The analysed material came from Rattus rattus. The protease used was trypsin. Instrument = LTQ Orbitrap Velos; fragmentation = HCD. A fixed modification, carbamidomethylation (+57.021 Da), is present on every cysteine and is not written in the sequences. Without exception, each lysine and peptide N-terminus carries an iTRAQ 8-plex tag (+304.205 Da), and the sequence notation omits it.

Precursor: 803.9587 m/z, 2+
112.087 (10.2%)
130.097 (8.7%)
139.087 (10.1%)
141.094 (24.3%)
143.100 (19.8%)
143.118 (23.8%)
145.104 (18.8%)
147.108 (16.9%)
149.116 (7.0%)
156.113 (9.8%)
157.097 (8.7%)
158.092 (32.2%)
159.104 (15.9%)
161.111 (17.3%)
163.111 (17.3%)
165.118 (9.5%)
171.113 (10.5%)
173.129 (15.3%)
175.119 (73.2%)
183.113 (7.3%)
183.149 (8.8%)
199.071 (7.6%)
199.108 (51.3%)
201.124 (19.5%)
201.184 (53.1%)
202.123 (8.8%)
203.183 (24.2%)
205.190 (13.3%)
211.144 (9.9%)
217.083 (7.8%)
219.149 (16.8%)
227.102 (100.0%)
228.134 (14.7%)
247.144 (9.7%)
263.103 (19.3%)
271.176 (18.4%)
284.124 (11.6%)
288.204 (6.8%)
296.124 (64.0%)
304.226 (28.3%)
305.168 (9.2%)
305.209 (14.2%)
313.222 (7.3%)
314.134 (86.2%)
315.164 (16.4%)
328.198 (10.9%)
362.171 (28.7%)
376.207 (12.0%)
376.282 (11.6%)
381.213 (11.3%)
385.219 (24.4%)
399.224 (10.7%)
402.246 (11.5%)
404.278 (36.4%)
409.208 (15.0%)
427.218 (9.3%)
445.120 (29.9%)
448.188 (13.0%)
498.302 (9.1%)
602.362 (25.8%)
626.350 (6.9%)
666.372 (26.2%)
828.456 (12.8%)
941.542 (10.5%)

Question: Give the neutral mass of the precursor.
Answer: It is 1605.903 Da, since (m/z − 1.00728) × 2 gives that value.

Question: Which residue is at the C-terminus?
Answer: R, arginine.

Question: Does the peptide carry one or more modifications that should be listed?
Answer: Modifications to report: none.

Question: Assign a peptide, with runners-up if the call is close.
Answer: VFDLPESLGGIR - almost certain, 99%

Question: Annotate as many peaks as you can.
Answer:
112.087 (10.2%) imm. R-NH3
130.097 (8.7%) unassigned
139.087 (10.1%) unassigned
141.094 (24.3%) unassigned
143.100 (19.8%) unassigned
143.118 (23.8%) unassigned
145.104 (18.8%) unassigned
147.108 (16.9%) unassigned
149.116 (7.0%) unassigned
156.113 (9.8%) unassigned
157.097 (8.7%) unassigned
158.092 (32.2%) y1-NH3
159.104 (15.9%) unassigned
161.111 (17.3%) unassigned
163.111 (17.3%) unassigned
165.118 (9.5%) unassigned
171.113 (10.5%) unassigned
173.129 (15.3%) unassigned
175.119 (73.2%) y1
183.113 (7.3%) unassigned
183.149 (8.8%) unassigned
199.071 (7.6%) unassigned
199.108 (51.3%) unassigned
201.124 (19.5%) unassigned
201.184 (53.1%) unassigned
202.123 (8.8%) unassigned
203.183 (24.2%) unassigned
205.190 (13.3%) unassigned
211.144 (9.9%) unassigned
217.083 (7.8%) unassigned
219.149 (16.8%) unassigned
227.102 (100.0%) unassigned
228.134 (14.7%) int LGG
247.144 (9.7%) unassigned
263.103 (19.3%) unassigned
271.176 (18.4%) y2-NH3
284.124 (11.6%) unassigned
288.204 (6.8%) y2
296.124 (64.0%) int PES-H2O
304.226 (28.3%) unassigned
305.168 (9.2%) unassigned
305.209 (14.2%) intact tag
313.222 (7.3%) unassigned
314.134 (86.2%) int PES
315.164 (16.4%) int SLGG
328.198 (10.9%) y3-NH3
362.171 (28.7%) unassigned
376.207 (12.0%) unassigned
376.282 (11.6%) a1
381.213 (11.3%) unassigned
385.219 (24.4%) y4-NH3
399.224 (10.7%) unassigned
402.246 (11.5%) y4
404.278 (36.4%) b1
409.208 (15.0%) unassigned
427.218 (9.3%) int LPES
445.120 (29.9%) unassigned
448.188 (13.0%) unassigned
498.302 (9.1%) y5-NH3
602.362 (25.8%) y6
626.350 (6.9%) unassigned
666.372 (26.2%) b3
828.456 (12.8%) y8
941.542 (10.5%) y9

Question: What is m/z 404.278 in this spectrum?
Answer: m/z: 404.278 | Ion: b1 | Description: the first residue (V), charge 1+

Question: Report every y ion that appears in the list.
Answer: y1, y2, y4, y6, y8 and y9.

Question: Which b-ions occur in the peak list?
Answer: b1 and b3.

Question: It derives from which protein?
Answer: Kelch-like family member 13 (Klhl13, F1LM44, Rattus norvegicus), residues 624 to 635 (other genes whose proteins hold it: 1).